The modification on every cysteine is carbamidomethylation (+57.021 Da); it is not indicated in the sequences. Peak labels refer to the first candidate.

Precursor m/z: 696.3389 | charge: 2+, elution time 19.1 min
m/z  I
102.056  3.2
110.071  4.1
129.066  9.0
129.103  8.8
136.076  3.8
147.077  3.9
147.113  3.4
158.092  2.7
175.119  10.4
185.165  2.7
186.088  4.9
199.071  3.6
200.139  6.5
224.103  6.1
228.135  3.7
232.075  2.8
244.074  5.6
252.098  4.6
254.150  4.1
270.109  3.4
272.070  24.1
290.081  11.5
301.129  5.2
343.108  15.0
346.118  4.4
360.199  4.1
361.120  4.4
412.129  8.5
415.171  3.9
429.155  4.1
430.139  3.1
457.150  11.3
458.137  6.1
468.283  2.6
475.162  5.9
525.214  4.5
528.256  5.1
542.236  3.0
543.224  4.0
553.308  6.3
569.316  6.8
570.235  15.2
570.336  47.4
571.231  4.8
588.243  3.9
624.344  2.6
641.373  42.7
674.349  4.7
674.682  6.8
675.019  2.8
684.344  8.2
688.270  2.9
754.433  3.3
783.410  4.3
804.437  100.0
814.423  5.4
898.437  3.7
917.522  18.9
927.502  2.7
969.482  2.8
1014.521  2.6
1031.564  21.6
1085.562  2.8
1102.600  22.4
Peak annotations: 175.119 is y1, 360.199 is y3, 570.336 is y5, 641.373 is y6, 804.437 is y7, 917.522 is y8, 1031.564 is y9, 1102.600 is y10, 290.081 is b2, 361.120 is b3, 475.162 is b4, 588.243 is b5, 158.092 is y1-17, 553.308 is y5-17, 624.344 is y6-17, 272.070 is b2-18, 343.108 is b3-18, 457.150 is b4-18, 458.137 is b4-17, 570.235 is b5-18, 102.056 is a1, 186.088 is internal AN, 200.139 is internal NI-28, 228.135 is internal NI, 232.075 is internal CA, 346.118 is internal CAN, 136.076 is immonium Y
Suggested sequence: ECANIYAPLANR
Probability correct: 99%
Next best: n/a
Formula: C59H94N18O19S
Mass error: -2.2 ppm
Observed mass: 1390.663 Da
Stretches of unproven order: E1-C2, P8-L9, A10-N11

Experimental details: The sample was taken from Vibrio cholerae O1 biovar El Tor str. N16961. Sample details: strain: N16961; material: membrane fraction; fraction: gel band 10. Enzymatic digestion was performed using trypsin. Note that the instrument was Orbitrap Fusion Lumos.